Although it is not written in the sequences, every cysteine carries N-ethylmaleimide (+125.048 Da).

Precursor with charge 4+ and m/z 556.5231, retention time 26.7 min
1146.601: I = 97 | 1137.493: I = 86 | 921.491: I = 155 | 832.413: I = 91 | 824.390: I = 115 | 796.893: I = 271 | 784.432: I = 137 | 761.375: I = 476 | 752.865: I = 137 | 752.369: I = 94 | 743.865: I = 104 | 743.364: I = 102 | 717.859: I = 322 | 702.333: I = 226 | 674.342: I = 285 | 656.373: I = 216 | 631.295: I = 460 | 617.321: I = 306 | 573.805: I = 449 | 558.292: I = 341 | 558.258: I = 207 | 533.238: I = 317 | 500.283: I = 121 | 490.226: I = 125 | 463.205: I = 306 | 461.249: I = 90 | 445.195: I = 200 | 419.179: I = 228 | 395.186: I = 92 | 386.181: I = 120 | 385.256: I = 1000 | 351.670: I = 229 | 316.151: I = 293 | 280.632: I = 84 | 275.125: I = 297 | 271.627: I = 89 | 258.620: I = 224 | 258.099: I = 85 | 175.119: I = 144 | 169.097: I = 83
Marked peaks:
  175.119 y1
  385.256 y3
  500.283 y4
  656.373 y6
  784.432 y7
  921.491 y8
  461.249 y8++
  1146.601 y10
  573.805 y10++
  617.321 y11++
  674.342 y12++
  717.859 y13++
  761.375 y14++
  796.893 y15++
  832.413 y16++
  275.125 b2
  463.205 b4
  280.632 b5++
  631.295 b6
  316.151 b6++
  702.333 b7
  351.670 b7++
  395.186 b8++
  752.369 y14-H2O++
  752.865 y14-NH3++
  445.195 b4-H2O
  271.627 b5-H2O++
  386.181 b8-H2O++
  169.097 int PA
Peptide: HHSTPAASSNSPQHQGVDPLR [0.99]
Formula: C92H143N33O32; Calculated monoisotopic mass: 2222.0577 Da; Precursor mass error: +2.5 ppm; Matched intensity: 78%; Cleavages seen: 15 of 20; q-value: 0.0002; Precursor neutral mass: 2222.063 Da

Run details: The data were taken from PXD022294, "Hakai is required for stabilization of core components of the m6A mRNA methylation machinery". Sample organism: Drosophila melanogaster. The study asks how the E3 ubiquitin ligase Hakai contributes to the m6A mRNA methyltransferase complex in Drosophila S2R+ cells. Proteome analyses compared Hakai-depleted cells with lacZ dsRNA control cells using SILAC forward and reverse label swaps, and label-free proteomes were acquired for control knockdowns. Conditions of this sample: strain: S2R+; material: cells; silac mix: Hakai knockdown (heavy) vs lacZ control knockdown (light), forward. Proteolysis: trypsin. The spectra come from Q Exactive Plus, and fragmentation was by HCD.